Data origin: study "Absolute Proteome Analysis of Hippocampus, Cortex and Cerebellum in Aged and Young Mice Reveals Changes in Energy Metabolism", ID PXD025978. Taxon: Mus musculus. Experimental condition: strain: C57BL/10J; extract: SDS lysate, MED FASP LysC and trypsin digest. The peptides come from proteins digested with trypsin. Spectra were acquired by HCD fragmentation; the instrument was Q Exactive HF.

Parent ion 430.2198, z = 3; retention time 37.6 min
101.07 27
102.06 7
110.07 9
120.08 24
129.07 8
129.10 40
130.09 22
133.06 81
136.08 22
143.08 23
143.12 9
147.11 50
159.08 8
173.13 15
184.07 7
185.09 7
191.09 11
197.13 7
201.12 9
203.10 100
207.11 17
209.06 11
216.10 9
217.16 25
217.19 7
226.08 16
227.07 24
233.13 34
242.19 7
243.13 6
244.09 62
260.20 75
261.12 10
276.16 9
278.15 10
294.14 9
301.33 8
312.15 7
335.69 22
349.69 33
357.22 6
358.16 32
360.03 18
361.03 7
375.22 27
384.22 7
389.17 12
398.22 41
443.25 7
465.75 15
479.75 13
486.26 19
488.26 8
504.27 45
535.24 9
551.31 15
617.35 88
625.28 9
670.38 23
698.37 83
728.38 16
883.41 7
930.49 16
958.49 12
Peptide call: TVRHGFPYQPS (99%)
Modifications: none
Chemical formula: C59H85N17O16
Theoretical neutral mass: 1287.6360 Da
Mass error: +1.2 ppm
Bonds covered: 7 of 10
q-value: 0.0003
Source protein: Syntaxin-binding protein 5 (Stxbp5, Q8K400)
Residues: 52-62
Protein's organism: Mus musculus
Precursor neutral mass: 1287.638 Da
Interpreted peaks:
101.07 27 imm. Q
102.06 7 unassigned
110.07 9 imm. H
120.08 24 imm. F
129.07 8 unassigned
129.10 40 unassigned
130.09 22 unassigned
133.06 81 unassigned
136.08 22 imm. Y
143.08 23 unassigned
143.12 9 unassigned
147.11 50 unassigned
159.08 8 unassigned
173.13 15 a2
184.07 7 unassigned
185.09 7 y2-H2O
191.09 11 unassigned
197.13 7 unassigned
201.12 9 b2
203.10 100 y2
207.11 17 unassigned
209.06 11 unassigned
216.10 9 unassigned
217.16 25 unassigned
217.19 7 unassigned
226.08 16 unassigned
227.07 24 unassigned
233.13 34 unassigned
242.19 7 unassigned
243.13 6 unassigned
244.09 62 unassigned
260.20 75 unassigned
261.12 10 unassigned
276.16 9 b5^2+
278.15 10 unassigned
294.14 9 unassigned
301.33 8 unassigned
312.15 7 unassigned
335.69 22 unassigned
349.69 33 b6^2+
357.22 6 b3
358.16 32 unassigned
360.03 18 unassigned
361.03 7 unassigned
375.22 27 unassigned
384.22 7 unassigned
389.17 12 unassigned
398.22 41 b7^2+
443.25 7 unassigned
465.75 15 unassigned
479.75 13 b8^2+
486.26 19 unassigned
488.26 8 unassigned
504.27 45 unassigned
535.24 9 unassigned
551.31 15 b5
617.35 88 unassigned
625.28 9 unassigned
670.38 23 a6
698.37 83 b6
728.38 16 unassigned
883.41 7 unassigned
930.49 16 a8
958.49 12 b8